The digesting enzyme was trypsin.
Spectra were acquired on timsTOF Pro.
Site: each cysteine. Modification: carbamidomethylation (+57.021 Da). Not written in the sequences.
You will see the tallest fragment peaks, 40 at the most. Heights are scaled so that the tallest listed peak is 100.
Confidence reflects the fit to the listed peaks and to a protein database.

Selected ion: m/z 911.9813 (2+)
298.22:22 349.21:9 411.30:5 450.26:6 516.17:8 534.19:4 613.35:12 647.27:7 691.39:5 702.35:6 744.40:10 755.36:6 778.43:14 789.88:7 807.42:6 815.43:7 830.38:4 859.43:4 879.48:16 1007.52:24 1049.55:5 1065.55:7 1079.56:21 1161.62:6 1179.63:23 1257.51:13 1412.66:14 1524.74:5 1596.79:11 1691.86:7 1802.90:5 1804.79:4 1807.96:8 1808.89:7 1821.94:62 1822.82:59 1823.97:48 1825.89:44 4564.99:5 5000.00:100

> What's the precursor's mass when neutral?
First m/z − 1.00728, then × 2: 1821.948 Da.

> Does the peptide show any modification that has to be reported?
No modifications to list.

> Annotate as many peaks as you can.
y(3): 349.21
y(4): 450.26
y(6): 691.39
y(7): 778.43
y(8): 879.48
y(10): 1079.56
y(13): 1412.66
y(15): 1596.79
b(3): 298.22
b(4): 411.30
b(6): 613.35
b(7): 744.40
b(8): 815.43
y(15)-H2O++: 789.88
y(16)-H2O: 1691.86

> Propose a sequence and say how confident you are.
IIALSDMAETSLQTTTK - almost certain

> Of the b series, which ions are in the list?
b3, b4, b6, b7 and b8.

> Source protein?
MSP domain-containing protein (EDS130_LOCUS1949, A0A813P332, Adineta ricciae), residues 71 to 87; number of other genes with the same peptide: 2.